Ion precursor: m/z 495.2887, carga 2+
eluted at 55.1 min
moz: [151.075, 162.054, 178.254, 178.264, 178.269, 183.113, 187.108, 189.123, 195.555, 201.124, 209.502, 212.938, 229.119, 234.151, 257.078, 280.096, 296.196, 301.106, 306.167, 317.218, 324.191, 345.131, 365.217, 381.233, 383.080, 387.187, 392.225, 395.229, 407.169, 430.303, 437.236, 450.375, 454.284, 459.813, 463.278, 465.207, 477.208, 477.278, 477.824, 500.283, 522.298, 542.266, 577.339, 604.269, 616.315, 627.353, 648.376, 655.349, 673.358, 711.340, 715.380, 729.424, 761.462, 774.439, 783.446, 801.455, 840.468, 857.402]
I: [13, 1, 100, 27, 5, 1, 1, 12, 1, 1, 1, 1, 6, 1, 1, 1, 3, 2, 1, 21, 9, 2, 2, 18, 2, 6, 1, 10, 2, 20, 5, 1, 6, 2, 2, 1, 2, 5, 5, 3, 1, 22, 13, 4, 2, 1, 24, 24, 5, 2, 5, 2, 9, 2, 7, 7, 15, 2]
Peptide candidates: {"EVIAM[+15.9949]IKGL": "99%"}
PTMs: oxidation on M5
Formula: C44H80N10O13S
Precursor mass error: +0.1 ppm
Matched intensity: 50%
Bond coverage: 6 of 8
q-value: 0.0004
Neutral mass: 988.563 Da
Residues whose order the peaks leave open: E1-V2, G8-L9
Marked peaks:
y2: 189.12
a2: 201.12
b2: 229.12
y3: 317.22
b3-H2O: 324.19
y7++: 381.23
b7-H2O++: 392.23
b4-H2O: 395.23
y4: 430.30
b5-H2O: 542.27
y5: 577.34
y6: 648.38
b6-H2O: 655.35
b6: 673.36
y7: 761.46
b7-H2O: 783.45
b7: 801.46
b8-H2O: 840.47

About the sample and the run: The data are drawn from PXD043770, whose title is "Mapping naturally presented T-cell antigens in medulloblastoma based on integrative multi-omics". The sample was obtained from Homo sapiens. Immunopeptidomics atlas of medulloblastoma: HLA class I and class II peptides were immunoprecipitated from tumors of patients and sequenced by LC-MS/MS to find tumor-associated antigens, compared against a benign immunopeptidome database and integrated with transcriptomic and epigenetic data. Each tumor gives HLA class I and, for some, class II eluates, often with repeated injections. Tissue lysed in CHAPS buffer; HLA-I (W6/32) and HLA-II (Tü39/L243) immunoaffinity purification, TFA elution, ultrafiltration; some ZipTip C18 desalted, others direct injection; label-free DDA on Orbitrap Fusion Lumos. Recorded for this sample: material: brain tumor tissue; clinical group: medulloblastoma; extract: HLA class I immunoprecipitation (W6/32). No protease was added before measurement. Fragmentation by CID; spectra measured on Orbitrap Fusion Lumos.